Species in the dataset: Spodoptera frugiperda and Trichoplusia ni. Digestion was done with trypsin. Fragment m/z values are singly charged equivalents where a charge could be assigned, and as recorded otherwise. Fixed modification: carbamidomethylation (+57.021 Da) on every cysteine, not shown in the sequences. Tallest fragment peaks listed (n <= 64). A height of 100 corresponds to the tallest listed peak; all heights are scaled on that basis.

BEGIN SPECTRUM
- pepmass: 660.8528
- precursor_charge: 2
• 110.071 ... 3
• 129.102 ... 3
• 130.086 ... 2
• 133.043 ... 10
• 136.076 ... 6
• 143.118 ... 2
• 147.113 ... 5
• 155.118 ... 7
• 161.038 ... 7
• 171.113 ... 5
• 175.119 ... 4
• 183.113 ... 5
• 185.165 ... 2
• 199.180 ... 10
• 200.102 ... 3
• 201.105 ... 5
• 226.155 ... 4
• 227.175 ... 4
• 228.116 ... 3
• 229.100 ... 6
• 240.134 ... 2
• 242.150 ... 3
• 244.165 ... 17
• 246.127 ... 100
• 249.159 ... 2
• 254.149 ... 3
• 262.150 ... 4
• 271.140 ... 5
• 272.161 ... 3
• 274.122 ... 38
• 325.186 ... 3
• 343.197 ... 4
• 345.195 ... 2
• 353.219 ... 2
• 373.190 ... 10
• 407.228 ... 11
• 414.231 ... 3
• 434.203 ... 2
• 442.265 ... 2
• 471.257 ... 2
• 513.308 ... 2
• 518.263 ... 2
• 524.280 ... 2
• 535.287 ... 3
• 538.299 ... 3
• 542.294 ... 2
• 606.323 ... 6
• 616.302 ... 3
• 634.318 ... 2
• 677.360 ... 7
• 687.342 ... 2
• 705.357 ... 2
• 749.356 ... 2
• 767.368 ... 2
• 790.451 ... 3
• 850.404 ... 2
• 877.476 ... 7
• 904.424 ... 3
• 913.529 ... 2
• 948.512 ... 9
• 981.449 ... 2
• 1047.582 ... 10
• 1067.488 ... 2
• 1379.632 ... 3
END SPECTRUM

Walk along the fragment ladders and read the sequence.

The precursor appears at m/z 660.8528 with charge 2+; its neutral mass is 1319.691 Da.

y ions read from the C-terminal end; the starting point is water plus a proton (19.018):
y1 147.113: +128.095 = K
y2 244.165: +97.052 = P
y3 407.228: +163.063 = Y
y4 535.287: +128.059 = Q
y5 606.323: +71.036 = A
y6 677.360: +71.037 = A
y7 790.451: +113.091 = L/I
y8 877.476: +87.025 = S
y9 948.512: +71.036 = A
y10 1047.582: +99.070 = V
What remains between the final y ion and the whole peptide (MH+)? 273.12 = a gap that may be C(+57.02) + L/I, or S + W (this step gives no order)

b ladder, starting at 1.007 for a proton, read from the N-terminus:
b2 274.122: +273.115 = a gap that may be C(+57.02) + L/I, or S + W (this step gives no order)
b3 373.190: +99.068 = V

So far the sequence reads [273.115]VASLAAQYPK, with masses in place of the unread parts. Each L may be isoleucine.

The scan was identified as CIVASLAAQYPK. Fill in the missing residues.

- C[+57.0215]I: calculated 273.115, observed 273.115
Its calculated mass is 1319.691 Da, and the precursor gives 1319.691.

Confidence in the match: 99%
Matched peaks: 129.102 [y_1-H2O+], 130.086 [y_1-NH3+], 133.043 [a_1+], 136.076 [imm. Y], 143.118 [internal VA-CO], 147.113 [y_1+], 171.113 [internal VA], 200.102 [internal AQ], 226.155 [y_2-H2O+], 244.165 [y_2+], 246.127 [a_2+], 254.149 [internal ASL-H2O], 271.140 [internal AAQ], 272.161 [internal ASL], 274.122 [b_2+], 343.197 [internal ASLA], 345.195 [a_3+], 373.190 [b_3+], 407.228 [y_3+], 434.203 [internal AAQY], 518.263 [y_4-NH3+], 535.287 [y_4+], 606.323 [y_5+], 677.360 [y_6+], 790.451 [y_7+], 877.476 [y_8+], 948.512 [y_9+], 1047.582 [y_10+]